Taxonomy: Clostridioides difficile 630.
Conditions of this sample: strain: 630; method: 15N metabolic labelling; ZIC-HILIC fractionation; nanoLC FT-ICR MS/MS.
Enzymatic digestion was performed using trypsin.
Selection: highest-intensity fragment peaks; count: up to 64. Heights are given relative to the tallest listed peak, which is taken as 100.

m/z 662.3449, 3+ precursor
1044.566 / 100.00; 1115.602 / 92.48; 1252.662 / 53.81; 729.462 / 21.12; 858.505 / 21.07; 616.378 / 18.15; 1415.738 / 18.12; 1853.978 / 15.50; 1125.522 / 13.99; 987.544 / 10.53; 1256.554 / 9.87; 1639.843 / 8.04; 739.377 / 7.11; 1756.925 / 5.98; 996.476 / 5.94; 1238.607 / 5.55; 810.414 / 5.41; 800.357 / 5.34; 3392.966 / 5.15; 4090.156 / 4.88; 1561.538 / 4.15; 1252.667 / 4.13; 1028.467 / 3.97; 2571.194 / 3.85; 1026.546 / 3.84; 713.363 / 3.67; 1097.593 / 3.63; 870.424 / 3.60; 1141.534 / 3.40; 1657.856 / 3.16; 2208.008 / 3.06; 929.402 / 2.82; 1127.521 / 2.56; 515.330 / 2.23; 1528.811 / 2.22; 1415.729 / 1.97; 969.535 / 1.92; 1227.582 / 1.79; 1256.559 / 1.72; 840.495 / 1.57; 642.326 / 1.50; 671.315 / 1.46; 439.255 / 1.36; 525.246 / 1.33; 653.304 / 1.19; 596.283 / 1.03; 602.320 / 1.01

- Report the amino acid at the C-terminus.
  Arginine, symbol R.

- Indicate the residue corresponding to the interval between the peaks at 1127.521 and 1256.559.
  For a gap of 129.038, the match is glutamate (E), with residue mass 129.043.

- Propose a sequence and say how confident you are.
  MPVELYHAGEEITQLVR [99%]

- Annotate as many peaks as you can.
  515.330 (y4), 616.378 (y5), 729.462 (y6), 858.505 (y7), 987.544 (y8), 1044.566 (y9), 1115.602 (y10), 1252.662 (y11), 1415.729 (y12), 1528.811 (y13), 1657.856 (y14), 1756.925 (y15), 1853.978 (y16), 870.424 (b7), 1127.521 (b10), 1256.559 (b11), 840.495 (y7-H2O), 969.535 (y8-H2O), 1097.593 (y10-H2O), 1639.843 (y14-H2O), 439.255 (int. PVEL), 602.320 (int. PVELY), 739.377 (int. PVELYH)

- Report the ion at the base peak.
  The annotation at m/z 1044.566 is y9, which stands for the last 9 residues (GEEITQLVR), charge 1+.

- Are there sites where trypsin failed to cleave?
  No site was missed.